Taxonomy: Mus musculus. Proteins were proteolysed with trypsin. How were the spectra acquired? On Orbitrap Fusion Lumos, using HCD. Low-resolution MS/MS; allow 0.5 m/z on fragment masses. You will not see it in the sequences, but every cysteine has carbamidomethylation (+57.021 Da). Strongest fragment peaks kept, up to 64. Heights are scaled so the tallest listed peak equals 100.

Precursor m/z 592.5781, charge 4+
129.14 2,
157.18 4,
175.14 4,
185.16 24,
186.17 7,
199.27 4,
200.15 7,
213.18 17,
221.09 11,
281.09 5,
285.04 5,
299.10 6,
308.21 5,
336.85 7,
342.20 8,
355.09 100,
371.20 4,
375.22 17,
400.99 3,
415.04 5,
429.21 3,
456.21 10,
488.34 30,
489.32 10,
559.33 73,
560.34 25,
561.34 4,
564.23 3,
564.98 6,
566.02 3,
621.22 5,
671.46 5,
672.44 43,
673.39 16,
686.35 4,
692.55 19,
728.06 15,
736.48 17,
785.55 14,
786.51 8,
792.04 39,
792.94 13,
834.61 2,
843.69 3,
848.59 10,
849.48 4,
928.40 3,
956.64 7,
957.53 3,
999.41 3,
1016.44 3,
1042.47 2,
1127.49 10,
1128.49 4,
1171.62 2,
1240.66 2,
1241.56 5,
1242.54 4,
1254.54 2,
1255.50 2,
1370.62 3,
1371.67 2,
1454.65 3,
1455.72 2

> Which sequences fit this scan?
IVENPEDSRTLEAQIIALTVR, probability 99%

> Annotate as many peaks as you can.
175.14	y1
375.22	y3
488.34	y4
559.33	y5
672.44	y6
336.85	y6++
785.55	y7
843.69	y15++
956.64	y17++
1127.49	y20++
213.18	b2
342.20	b3
456.21	b4
1254.54	b11
692.55	b12++
1454.65	b13
728.06	b13++
792.04	b14++
848.59	b15++
157.18	y1-H2O
834.61	y15-H2O++
185.16	a2
489.32	y4 iso1
560.34	y5 iso1
673.39	y6 iso1
786.51	y7 iso1
1255.50	b11 iso1
1455.72	b13 iso1

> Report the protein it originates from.
Small ribosomal subunit protein uS15m (Mrps15, Q9DC71), residues 116 to 136.

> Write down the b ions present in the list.
b2, b3, b4, b11, b12, b13, b14 and b15.